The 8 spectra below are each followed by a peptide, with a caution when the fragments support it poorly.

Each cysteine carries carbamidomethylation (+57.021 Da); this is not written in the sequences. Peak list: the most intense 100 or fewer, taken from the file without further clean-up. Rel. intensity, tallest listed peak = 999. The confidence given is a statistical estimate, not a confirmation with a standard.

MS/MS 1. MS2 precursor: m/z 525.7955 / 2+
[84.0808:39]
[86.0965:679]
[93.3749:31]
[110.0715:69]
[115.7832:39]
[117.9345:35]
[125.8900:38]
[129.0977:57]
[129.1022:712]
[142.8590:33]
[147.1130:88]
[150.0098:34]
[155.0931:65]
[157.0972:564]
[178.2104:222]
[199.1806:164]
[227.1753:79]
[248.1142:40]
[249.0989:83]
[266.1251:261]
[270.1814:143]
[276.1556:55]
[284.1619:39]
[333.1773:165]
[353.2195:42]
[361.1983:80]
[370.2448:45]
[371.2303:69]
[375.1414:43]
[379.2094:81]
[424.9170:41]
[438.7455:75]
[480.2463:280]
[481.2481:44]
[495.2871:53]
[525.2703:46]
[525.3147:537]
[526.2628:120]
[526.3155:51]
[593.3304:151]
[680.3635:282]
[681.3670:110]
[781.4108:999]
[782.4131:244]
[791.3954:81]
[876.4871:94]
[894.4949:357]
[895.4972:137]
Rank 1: [Acetyl]-LLTSIFGEK via the M+1 peak
P(correct): 0.90
Backbone bonds with an ion: 8 of 8
Residues the ladder does not order: none
Explained peaks: 84.08 [K-NH3 immonium], 86.10 [L/I immonium], 129.10 [y1-H2O], 147.11 [y1], 276.16 [y2], 333.18 [y3], 438.75 [y8-H2O++], 480.25 [y4], 481.25 [y4 M+1], 593.33 [y5], 680.36 [y6], 681.37 [y6 M+1], 781.41 [y7], 782.41 [y7 M+1], 876.49 [y8-H2O], 894.49 [y8], 895.50 [y8 M+1]

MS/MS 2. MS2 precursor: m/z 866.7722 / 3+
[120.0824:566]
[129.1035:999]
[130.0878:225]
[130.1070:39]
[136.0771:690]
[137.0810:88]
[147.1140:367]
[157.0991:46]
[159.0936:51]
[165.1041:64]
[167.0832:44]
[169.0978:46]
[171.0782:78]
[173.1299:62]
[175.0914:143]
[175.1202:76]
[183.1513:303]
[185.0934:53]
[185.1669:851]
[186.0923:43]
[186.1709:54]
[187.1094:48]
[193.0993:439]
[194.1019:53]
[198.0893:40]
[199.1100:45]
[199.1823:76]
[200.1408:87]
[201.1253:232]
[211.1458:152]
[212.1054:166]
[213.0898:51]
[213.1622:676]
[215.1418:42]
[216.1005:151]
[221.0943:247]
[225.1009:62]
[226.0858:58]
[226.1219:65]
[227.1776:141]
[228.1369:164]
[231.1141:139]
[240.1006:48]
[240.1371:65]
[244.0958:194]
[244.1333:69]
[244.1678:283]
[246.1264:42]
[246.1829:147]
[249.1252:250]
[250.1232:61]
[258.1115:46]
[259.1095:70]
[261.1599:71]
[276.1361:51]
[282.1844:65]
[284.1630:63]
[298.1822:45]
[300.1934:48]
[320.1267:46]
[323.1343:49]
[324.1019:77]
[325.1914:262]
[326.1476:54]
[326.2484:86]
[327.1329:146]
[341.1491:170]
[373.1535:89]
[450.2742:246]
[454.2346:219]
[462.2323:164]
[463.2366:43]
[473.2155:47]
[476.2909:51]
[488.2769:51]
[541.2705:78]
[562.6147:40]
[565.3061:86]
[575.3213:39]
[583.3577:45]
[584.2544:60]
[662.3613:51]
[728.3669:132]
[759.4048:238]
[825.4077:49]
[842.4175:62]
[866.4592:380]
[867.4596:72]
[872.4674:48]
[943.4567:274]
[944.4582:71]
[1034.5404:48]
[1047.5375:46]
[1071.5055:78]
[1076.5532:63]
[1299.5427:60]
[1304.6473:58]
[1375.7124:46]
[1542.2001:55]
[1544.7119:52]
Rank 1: VIISTSPINEPN[Deamidated]NFQTNYDGFVK
P(correct): 0.45
Other contenders: VIISTSPINEPNN[Deamidated]FQTNYDGFVK, 0.40; VIISTSPIN[Deamidated]EPNNFQTNYDGFVK, 0.05; VIISTSPINEPNNFQTNYDGFVK via the M+1 peak, 0.05
Explained peaks under the best match: 120.08 [F immonium], 129.10 [y1-H2O], 130.09 [y1-NH3], 130.11 [y1-H2O M+1], 136.08 [Y immonium], 137.08 [Y immonium M+1], 147.11 [y1], 185.17 [a2], 186.17 [a2 M+1], 213.16 [b2], 246.18 [y2], 298.18 [int(SPI)], 320.13 [int(DGF)], 323.13 [int(NEP-H2O)], 325.19 [int(PIN)], 326.25 [b3], 327.13 [int(PN[Deamidated]N)], 341.15 [int(NEP)], 450.27 [y4], 454.23 [int(PINE)], 565.31 [y5], 583.36 [b6-H2O], 728.37 [y6], 842.42 [y7], 943.46 [y8], 944.46 [y8 M+1], 1071.51 [y9], 1544.71 [y13]

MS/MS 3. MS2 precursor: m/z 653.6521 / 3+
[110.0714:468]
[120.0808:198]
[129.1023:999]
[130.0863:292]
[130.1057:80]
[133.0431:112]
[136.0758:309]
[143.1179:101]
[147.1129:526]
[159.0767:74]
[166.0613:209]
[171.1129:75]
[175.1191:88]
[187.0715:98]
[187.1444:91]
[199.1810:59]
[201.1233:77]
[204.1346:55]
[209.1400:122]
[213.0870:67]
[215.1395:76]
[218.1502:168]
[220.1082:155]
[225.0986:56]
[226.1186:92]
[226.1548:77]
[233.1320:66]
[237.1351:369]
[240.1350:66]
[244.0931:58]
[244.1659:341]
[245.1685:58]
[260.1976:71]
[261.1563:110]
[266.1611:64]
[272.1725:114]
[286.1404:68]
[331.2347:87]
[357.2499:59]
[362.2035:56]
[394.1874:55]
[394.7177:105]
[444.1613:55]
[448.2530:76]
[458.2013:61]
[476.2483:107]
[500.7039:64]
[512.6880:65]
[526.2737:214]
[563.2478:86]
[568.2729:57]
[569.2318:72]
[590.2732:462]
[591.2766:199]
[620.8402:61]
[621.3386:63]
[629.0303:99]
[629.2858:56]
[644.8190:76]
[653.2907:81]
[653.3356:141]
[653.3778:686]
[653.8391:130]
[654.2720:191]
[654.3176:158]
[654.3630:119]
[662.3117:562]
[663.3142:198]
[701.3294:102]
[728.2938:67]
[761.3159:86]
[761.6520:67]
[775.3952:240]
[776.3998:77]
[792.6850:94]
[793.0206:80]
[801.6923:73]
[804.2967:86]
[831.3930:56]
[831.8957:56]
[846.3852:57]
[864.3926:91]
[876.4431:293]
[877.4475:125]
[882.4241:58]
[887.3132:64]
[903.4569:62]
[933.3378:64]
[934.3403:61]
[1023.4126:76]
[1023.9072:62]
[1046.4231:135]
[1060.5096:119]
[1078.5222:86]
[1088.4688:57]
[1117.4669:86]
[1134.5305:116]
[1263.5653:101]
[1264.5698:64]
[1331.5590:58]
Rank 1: [Acetyl]-M[Oxidation]IQM[Oxidation]QTYLTIADNTGGK
P(correct): 0.90
Backbone bonds with an ion: 8 of 16
Residues the ladder does not order: M1-L8, A11-D12
Explained peaks: 129.10 [y1-H2O], 130.09 [y1-NH3], 130.11 [y1-H2O M+1], 136.08 [Y immonium], 147.11 [y1], 204.13 [y2], 261.16 [y3], 362.20 [y4], 476.25 [y5], 662.31 [y7], 663.31 [y7 M+1], 775.40 [y8], 776.40 [y8 M+1], 876.44 [y9], 877.45 [y9 M+1]

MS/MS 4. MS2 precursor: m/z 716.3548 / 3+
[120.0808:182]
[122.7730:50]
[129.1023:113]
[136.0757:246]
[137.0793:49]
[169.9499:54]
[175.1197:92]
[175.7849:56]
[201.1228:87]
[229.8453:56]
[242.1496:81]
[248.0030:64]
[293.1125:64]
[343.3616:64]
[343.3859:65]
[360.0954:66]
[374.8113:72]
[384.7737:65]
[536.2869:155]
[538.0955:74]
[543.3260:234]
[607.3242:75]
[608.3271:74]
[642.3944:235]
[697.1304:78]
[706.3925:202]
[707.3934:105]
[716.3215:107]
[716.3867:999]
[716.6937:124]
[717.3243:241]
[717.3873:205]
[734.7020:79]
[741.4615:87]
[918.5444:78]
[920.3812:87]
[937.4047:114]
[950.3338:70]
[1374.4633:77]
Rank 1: no reliable match

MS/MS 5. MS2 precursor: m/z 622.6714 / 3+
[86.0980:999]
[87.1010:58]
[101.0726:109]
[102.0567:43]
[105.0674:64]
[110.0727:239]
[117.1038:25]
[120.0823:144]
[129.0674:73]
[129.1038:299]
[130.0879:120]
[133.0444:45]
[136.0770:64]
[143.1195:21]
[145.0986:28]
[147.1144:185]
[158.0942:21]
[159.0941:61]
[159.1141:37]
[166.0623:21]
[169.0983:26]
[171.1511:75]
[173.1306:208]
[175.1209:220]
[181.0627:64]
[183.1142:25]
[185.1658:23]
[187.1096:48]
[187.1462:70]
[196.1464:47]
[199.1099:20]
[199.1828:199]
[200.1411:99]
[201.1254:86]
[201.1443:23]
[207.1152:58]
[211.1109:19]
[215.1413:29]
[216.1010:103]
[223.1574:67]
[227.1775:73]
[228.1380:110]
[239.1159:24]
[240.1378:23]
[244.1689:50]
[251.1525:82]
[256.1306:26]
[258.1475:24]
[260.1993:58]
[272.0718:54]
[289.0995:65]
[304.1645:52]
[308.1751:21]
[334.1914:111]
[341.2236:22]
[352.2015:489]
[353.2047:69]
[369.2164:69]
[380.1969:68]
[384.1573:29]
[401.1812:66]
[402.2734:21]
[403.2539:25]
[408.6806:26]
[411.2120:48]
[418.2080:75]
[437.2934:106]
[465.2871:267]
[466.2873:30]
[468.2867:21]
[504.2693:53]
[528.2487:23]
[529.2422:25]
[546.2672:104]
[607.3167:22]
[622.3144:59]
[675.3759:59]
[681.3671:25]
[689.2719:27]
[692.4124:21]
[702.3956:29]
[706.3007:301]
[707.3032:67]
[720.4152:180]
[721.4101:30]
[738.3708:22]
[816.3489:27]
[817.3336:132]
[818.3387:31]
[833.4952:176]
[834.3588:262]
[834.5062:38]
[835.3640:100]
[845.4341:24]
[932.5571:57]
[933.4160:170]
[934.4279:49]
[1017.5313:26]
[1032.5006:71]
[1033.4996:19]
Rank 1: ITHLPTGIVVQCQNER via the M+1 peak
P(correct): 0.99
Backbone bonds with an ion: 12 of 15
Residues the ladder does not order: I1-T2, P5-G7
Explained peaks: 86.10 [L/I immonium], 87.10 [L/I immonium M+1], 101.07 [Q immonium], 102.06 [E immonium], 110.07 [H immonium], 133.04 [C(cam) immonium], 158.09 [y1-NH3], 175.12 [y1], 187.15 [a2], 199.11 [int(PT)], 200.14 [int(VQ-CO)], 201.14 [int(VQ-CO) M+1], 215.14 [b2], 223.16 [int(HL-CO)], 228.14 [int(VQ)], 239.12 [int(TH)], 251.15 [int(HL)], 256.13 [int(PTG)], 289.10 [int(QC)], 304.16 [y2], 334.19 [b3-H2O], 352.20 [b3], 353.20 [b3 M+1], 369.22 [int(LPTG)], 401.18 [y3-NH3], 408.68 [y6-H2O++], 418.21 [y3], 437.29 [a4], 465.29 [b4], 466.29 [b4 M+1], 468.29 [int(PTGIV)], 529.24 [y4-NH3], 546.27 [y4], 689.27 [y5-NH3], 692.41 [a7], 702.40 [b7-H2O], 706.30 [y5], 707.30 [y5 M+1], 720.42 [b7], 721.41 [b7 M+1], 816.35 [y6-H2O], 817.33 [y6-NH3], 818.34 [y6-NH3 M+1], 833.50 [b8], 834.36 [y6], 834.51 [b8 M+1], 835.36 [y6 M+1], 932.56 [b9], 1032.50 [y8], 1033.50 [y8 M+1]

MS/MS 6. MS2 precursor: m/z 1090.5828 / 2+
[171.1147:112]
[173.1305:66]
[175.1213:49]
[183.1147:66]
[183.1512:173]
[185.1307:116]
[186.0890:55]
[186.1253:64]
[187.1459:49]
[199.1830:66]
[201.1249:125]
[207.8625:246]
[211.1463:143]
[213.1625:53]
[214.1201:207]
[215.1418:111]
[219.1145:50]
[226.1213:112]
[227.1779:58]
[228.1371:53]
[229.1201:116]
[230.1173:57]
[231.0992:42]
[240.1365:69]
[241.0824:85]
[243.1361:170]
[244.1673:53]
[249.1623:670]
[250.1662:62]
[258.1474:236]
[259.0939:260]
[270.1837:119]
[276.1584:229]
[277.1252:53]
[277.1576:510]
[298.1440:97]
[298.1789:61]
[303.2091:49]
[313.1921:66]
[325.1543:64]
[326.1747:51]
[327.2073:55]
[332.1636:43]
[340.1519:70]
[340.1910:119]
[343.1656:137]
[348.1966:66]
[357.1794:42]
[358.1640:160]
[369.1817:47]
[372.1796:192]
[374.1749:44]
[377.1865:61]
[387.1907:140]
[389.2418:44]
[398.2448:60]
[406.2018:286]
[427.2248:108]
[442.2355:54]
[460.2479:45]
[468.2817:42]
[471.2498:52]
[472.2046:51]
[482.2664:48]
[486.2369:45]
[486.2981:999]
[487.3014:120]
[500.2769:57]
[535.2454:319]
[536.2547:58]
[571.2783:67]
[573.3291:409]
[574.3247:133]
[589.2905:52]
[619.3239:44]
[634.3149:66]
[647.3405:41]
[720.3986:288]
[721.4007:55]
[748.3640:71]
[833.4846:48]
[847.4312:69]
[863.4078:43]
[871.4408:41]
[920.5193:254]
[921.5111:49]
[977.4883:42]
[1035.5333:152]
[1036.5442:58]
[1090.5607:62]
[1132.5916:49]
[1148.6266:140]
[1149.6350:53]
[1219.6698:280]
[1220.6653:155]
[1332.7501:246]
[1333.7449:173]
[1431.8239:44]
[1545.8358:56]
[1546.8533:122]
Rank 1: YLEEVNVIALDSIFSPIEK via the M+1 peak
P(correct): 0.80
Other contenders: YLEEVN[Deamidated]VIALDSIFSPIEK, 0.10
A deamidated peptide is hard to tell from a heavier isotope of the unmodified one.
Explained peaks under the best match: 173.13 [int(SI-CO)], 183.11 [int(SI-H2O)], 183.15 [int(PI-CO)], 185.13 [int(IA)], 186.13 [int(VN-CO)], 201.12 [int(SI)], 211.15 [int(PI)], 213.16 [int(VI)], 214.12 [int(VN)], 215.14 [int(LE-CO)], 229.12 [int(EV)], 231.10 [int(EE-CO)], 241.08 [int(EE-H2O)], 243.14 [int(LE)], 249.16 [a2], 250.17 [a2 M+1], 258.15 [y2-H2O], 259.09 [int(EE)], 276.16 [y2], 277.16 [b2], 298.18 [int(SPI)], 313.19 [int(VNV)], 325.15 [int(EVN-H2O)], 327.21 [int(NVI)], 332.16 [int(FSP)], 340.15 [int(EEV-H2O)], 340.19 [int(PIE)], 343.17 [int(EVN)], 348.20 [int(SIF)], 358.16 [int(EEV)], 372.18 [int(LEE)], 387.19 [int(ALDS)], 389.24 [y3], 398.24 [int(NVIA)], 406.20 [b3], 427.22 [int(SPIE)], 442.24 [int(EVNV)], 468.28 [y4-H2O], 471.25 [int(LEEV)], 472.20 [int(EEVN)], 486.30 [y4], 487.30 [y4 M+1], 535.25 [b4], 536.25 [b4 M+1], 573.33 [y5], 574.32 [y5 M+1], 634.31 [b5], 720.40 [y6], 721.40 [y6 M+1], 748.36 [b6], 833.48 [y7], 847.43 [b7], 920.52 [y8], 921.51 [y8 M+1], 1148.63 [y10], 1149.64 [y10 M+1], 1219.67 [y11], 1220.67 [y11 M+1], 1332.75 [y12], 1333.74 [y12 M+1], 1431.82 [y13]

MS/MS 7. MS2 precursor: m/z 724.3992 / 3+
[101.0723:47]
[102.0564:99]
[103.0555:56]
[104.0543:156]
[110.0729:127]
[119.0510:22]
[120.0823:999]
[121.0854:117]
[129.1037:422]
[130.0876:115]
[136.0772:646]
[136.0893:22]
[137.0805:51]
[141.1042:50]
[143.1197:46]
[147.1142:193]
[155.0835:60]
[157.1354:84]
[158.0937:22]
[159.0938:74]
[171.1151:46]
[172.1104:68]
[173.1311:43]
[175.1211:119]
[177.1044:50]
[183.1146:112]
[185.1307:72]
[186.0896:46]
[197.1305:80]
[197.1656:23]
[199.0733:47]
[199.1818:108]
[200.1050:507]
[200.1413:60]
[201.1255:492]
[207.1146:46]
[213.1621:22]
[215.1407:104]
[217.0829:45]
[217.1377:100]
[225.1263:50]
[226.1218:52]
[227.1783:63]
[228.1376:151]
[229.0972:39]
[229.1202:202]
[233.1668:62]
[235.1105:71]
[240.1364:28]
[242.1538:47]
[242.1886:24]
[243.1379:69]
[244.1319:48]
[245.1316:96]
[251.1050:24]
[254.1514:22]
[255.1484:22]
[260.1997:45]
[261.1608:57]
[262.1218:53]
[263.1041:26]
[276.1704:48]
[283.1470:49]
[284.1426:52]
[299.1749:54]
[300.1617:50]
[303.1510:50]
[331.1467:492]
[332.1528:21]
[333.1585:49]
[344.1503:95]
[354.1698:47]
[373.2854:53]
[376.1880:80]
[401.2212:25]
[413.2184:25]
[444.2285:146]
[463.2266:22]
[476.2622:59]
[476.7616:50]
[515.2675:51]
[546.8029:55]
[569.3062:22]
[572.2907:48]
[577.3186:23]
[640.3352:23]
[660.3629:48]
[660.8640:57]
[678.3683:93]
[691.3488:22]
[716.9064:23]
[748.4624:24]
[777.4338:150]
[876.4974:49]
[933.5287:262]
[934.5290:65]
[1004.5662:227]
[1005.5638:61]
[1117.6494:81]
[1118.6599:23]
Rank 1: unidentified

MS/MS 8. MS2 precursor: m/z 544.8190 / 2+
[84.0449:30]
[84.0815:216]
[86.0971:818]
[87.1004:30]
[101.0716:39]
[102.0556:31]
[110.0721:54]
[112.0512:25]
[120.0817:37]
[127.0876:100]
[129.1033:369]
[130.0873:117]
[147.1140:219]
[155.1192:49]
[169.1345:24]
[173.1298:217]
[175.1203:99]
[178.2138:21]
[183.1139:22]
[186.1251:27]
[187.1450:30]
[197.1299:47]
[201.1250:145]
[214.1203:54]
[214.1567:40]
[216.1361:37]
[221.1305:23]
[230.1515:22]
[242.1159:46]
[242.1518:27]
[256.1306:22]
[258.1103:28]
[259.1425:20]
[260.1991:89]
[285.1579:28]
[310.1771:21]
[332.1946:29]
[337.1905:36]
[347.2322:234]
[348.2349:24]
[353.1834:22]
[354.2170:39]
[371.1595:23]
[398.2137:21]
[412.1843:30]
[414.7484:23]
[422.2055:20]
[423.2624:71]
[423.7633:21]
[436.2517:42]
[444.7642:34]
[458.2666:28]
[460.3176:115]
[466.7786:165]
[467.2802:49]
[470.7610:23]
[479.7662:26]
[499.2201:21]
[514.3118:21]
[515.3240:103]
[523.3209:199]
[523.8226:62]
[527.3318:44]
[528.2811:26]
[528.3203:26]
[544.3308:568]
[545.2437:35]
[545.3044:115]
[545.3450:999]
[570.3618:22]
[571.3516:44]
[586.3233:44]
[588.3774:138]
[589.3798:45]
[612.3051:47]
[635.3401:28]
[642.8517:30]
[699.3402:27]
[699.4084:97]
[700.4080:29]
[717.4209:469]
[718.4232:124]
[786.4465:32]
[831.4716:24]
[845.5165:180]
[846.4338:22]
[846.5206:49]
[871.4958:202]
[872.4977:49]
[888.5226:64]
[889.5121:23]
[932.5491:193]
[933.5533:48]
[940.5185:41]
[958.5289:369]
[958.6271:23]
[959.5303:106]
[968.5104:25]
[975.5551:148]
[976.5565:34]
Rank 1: [Acetyl]-LSKEQISLK via the M+1 peak
P(correct): 0.90
Backbone bonds with an ion: 8 of 8
Residues the ladder does not order: none
Explained peaks: 84.04 [E-H2O immonium], 84.08 [K-NH3 immonium], 86.10 [L/I immonium], 87.10 [L/I immonium M+1], 101.07 [Q immonium], 102.06 [E immonium], 129.10 [y1-H2O], 130.09 [y1-NH3], 147.11 [y1], 173.13 [int(IS-CO)], 183.11 [int(IS-H2O)], 201.13 [int(IS)], 214.16 [int(QI-CO)], 216.14 [int(SK)], 242.15 [int(QI)], 258.11 [int(EQ)], 260.20 [y2], 347.23 [y3], 348.23 [y3 M+1], 414.75 [y7-NH3++], 423.26 [y7++], 423.76 [y7++ M+1], 458.27 [y8-NH3++], 460.32 [y4], 466.78 [y8++], 467.28 [y8++ M+1], 544.33 [parent++], 570.36 [y5-H2O], 571.35 [y5-NH3], 588.38 [y5], 589.38 [y5 M+1], 699.41 [y6-H2O], 700.41 [y6-H2O M+1], 717.42 [y6], 718.42 [y6 M+1], 845.52 [y7], 846.52 [y7 M+1], 932.55 [y8], 933.55 [y8 M+1]

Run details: Organism of origin: Borreliella burgdorferi.